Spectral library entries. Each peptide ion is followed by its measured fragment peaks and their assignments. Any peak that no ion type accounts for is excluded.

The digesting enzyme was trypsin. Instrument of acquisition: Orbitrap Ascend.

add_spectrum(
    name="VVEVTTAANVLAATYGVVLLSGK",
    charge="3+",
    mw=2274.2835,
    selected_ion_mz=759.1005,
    ions=[(129.102,13,"y1-H2O"),(136.076,44,"immonium Y"),(171.149,66,"a2"),(199.144,51,"b2"),(201.124,9,"int. VT"),(204.134,14,"y2"),(291.166,44,"y3"),(328.186,48,"b3"),(404.249,22,"y4"),(427.255,22,"b4"),(517.335,22,"y5"),(528.301,11,"b5"),(616.402,29,"y6"),(629.353,7,"b6"),(700.388,14,"b7"),(715.467,21,"y7"),(771.431,6,"b8"),(772.496,100,"y8"),(935.557,78,"y9"),(966.524,8,"b10-H2O"),(984.537,58,"b10"),(1036.604,60,"y10"),(1089.626,11,"y11-H2O"),(1107.643,65,"y11"),(1160.662,17,"y12-H2O"),(1178.678,68,"y12"),(1291.762,30,"y13")]
)
Confidence in the match: confident, 99%